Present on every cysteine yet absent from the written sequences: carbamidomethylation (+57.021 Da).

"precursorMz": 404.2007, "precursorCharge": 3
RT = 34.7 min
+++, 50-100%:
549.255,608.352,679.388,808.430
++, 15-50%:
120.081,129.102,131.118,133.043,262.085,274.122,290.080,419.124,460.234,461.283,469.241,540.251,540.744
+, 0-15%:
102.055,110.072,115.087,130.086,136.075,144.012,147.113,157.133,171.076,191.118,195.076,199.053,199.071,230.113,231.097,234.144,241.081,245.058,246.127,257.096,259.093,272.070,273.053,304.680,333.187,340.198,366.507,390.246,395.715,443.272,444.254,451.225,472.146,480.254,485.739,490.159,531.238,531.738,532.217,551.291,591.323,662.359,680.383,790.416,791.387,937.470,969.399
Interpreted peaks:
147.113	y1 +K
234.144	y2 +S
390.246	y3 +R
461.283	y4 +A
608.352	y5 +F
304.680	y5^2
679.388	y6 +A
340.198	y6^2
808.430	y7 +E
937.470	y8 +E
469.241	y8^2
549.255	y9^2 +C
366.507	y9^3
274.122	b2 +IC
129.102	y1-18
130.086	y1-17
443.272	y4-18
444.254	y4-17
591.323	y5-17
662.359	y6-17
790.416	y7-18
395.715	y7-18^2
460.234	y8-18^2
540.251	y9-18^2
540.744	y9-17^2
246.127	a2
231.097	internal EE-28
241.081	internal EE-18
259.093	internal EE
262.085	internal CE-28
272.070	internal CE-18
290.080	internal CE
419.124	internal CEE
490.159	internal CEEA
102.055	immonium E
120.081	immonium F
133.043	immonium C(cam)
Assignment: ICEEAFARSK [0.99]
Modified residues: only the fixed ones
Molecular formula: C51H83N15O17S
Monoisotopic mass: 1209.5812 Da
Error: -0.8 ppm
Matched intensity: 82%
Bond coverage: 9 of 9
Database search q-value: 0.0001
Protein match: 2-oxoglutarate dehydrogenase complex component E1 (OGDH, Q02218)
Protein's organism: Homo sapiens
Neutral mass: 1209.580 Da
Order not fixed by the main ion series: none

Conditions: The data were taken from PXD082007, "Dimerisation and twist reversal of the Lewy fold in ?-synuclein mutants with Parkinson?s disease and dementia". Source species: Homo sapiens. Conditions of this sample: material: brain; extract: sarkosyl-insoluble fraction; method: label-free LC-MS/MS, Q Exactive Plus. Digest: trypsin. Tandem mass spectra were obtained by HCD.